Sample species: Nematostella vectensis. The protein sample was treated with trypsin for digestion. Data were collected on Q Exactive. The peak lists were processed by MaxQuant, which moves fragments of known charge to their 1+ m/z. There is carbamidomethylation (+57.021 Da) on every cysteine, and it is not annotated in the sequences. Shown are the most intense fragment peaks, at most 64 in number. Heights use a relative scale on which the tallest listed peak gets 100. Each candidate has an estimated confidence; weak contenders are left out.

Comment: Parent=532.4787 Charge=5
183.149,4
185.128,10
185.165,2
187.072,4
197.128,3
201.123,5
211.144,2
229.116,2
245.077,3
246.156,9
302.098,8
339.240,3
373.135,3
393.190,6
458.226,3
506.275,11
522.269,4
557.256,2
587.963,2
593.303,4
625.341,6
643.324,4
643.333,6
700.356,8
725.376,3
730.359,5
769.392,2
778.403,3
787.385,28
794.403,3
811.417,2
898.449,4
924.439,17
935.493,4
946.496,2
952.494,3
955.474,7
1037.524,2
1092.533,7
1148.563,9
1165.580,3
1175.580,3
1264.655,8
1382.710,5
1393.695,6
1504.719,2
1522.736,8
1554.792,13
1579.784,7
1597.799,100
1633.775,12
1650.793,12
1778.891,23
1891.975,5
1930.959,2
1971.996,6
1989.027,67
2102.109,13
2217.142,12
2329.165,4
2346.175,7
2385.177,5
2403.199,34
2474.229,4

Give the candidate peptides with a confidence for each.
  IAAGEDLPLKQEEVQLHGHAFEAR [secure]

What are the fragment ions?
183.15  int. LP-CO
185.13  b2+
187.07  int. GE
201.12  int. DL-CO
211.14  int. LP
229.12  int. DL
245.08  int. ED
246.16  y2+
302.10  int. GED
339.24  int. PLK
373.14  int. AGED
522.27  y4+
557.26  b6+
593.30  y5+
730.36  y6+
787.39  y7+
811.42  b15++
924.44  y8+
946.50  y16++
1037.52  y9+
1148.56  y10-NH3+
1165.58  y10+
1264.66  y11+
1393.70  y12+
1504.72  y13-H2O+
1522.74  y13+
1633.78  y14-NH3+
1650.79  y14+
1778.89  y15+
1891.98  y16+
1972.00  y17-NH3+
1989.03  y17+
2102.11  y18+
2217.14  y19+
2329.17  y20-NH3+
2346.18  y20+
2385.18  y21-H2O+
2403.20  y21+
2474.23  y22+

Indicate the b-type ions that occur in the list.
b2, b6 and b15.